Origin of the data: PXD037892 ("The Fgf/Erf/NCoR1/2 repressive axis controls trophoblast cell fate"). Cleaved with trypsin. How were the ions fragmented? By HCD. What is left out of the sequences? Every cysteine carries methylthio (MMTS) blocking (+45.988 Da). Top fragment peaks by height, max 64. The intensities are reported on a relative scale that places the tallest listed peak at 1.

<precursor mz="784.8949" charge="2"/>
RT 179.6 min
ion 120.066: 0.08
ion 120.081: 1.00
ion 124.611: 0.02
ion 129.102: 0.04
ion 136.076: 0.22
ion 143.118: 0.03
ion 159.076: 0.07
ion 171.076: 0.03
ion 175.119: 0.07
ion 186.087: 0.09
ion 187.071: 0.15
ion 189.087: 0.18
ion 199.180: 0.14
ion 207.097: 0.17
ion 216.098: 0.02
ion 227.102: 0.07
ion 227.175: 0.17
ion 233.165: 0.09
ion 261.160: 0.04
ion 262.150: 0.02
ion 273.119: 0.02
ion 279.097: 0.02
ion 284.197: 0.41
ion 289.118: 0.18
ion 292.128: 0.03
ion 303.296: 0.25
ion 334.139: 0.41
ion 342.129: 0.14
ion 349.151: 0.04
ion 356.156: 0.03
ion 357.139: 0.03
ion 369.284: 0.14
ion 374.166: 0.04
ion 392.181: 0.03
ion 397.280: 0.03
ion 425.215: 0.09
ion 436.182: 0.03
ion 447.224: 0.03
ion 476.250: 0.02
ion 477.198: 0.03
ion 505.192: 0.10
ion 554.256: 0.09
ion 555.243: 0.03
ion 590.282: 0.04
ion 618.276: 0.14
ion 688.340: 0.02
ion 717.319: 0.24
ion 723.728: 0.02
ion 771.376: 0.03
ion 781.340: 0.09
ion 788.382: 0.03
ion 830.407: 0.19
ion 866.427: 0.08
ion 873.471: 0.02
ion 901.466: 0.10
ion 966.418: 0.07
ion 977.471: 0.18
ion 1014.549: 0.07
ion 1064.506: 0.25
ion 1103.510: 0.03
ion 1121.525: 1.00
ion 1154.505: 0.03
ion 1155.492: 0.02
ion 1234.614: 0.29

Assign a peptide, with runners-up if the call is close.
LLGLPEDYLYGQST 0.99

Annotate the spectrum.
120.066 is y1 | 207.097 is y2 | 392.181 is y4 | 555.243 is y5 | 227.175 is b2 | 284.197 is b3 | 397.280 is b4 | 901.466 is b8 | 1014.549 is b9 | 189.087 is y2-H2O | 374.166 is y4-H2O | 1154.505 is y10-H2O | 1155.492 is y10-NH3 | 199.180 is a2 | 369.284 is a4 | 873.471 is a8 | 273.119 is int. GQS | 342.129 is int. PED | 349.151 is int. YGQ | 436.182 is int. YGQS | 505.192 is int. PEDY | 618.276 is int. PEDYL | 781.340 is int. PEDYLY | 136.076 is Y immonium

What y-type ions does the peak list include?
y1, y2, y4 and y5.